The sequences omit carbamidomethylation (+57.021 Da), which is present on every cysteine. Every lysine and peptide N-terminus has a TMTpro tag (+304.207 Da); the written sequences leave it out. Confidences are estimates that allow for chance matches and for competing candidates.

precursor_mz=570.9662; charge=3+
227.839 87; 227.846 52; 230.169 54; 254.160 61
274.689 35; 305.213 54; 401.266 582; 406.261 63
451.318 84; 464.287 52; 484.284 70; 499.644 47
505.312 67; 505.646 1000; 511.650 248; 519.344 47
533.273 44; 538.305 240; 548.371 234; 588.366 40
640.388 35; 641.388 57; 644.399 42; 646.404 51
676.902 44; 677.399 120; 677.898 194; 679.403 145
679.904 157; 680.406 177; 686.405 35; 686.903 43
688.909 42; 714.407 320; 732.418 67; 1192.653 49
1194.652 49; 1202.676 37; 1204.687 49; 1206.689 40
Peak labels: 451.318 (y1), 548.371 (y2), 274.689 (y2++), 401.266 (y4++), 406.261 (b1), 519.344 (b2), 464.287 (y6-H3PO4++), 588.366 (b3-H3PO4), 533.273 (b7-H3PO4++), 538.305 (p-H3PO4+++), 305.213 (intact tag)
Leading candidate: TLS[Phospho]GS[Phospho]PRPK
Est. probability: 99%
Modified residues: phosphorylation on S3 and phosphorylation on S5 | Calculated monoisotopic mass: 1709.8764 Da | Backbone bonds with an ion: 5 of 8 | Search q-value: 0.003 | Protein match: CDK5 and ABL1 enzyme substrate 1 (CABLES1, Q8TDN4) | Organism: Homo sapiens | Neutral mass: 1709.877 Da

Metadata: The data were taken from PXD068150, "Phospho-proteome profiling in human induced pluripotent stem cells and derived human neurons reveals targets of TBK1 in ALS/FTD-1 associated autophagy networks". In terms of species, the sample is from Homo sapiens. Conditions of this sample: method: TMTpro 18-plex, Orbitrap HCD MS2. The proteins were cleaved with trypsin. Fragmentation technique: HCD.